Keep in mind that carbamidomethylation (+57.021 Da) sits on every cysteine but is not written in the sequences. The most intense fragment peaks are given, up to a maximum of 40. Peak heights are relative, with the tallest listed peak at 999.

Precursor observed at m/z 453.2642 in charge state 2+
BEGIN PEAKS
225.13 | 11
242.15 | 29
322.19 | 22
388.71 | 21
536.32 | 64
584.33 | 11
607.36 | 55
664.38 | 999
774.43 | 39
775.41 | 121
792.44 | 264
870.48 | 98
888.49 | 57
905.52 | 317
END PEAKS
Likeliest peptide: LQGAK(+86.04)FR
Reliability: fairly confident, 90%
Close rivals: none
Modified residues: hydroxyisobutyrylation on K5 | Calculated mass: 904.5131 Da | Protein: Peroxisomal membrane protein PMP34 (Slc25a17, O70579) | Location: 131-137 | Species: Mus musculus | Neutral mass: 904.514 Da | Residues the ladder does not order: F6-R7
Annotated peaks:
BEGIN PEAKS
225.13 | 11 ?
242.15 | 29 b2
322.19 | 22 y2
388.71 | 21 ?
536.32 | 64 y3
584.33 | 11 ?
607.36 | 55 y4
664.38 | 999 y5
774.43 | 39 ?
775.41 | 121 y6-NH3
792.44 | 264 y6
870.48 | 98 ?
888.49 | 57 ?
905.52 | 317 precursor
END PEAKS

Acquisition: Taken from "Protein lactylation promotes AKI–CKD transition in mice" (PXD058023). The sample derives from Mus musculus. Sample details: material: kidney. Cleavage enzyme: trypsin. Spectrometer: timsTOF Pro. Fragment m/z values are singly charged equivalents where a charge could be assigned, and as recorded otherwise.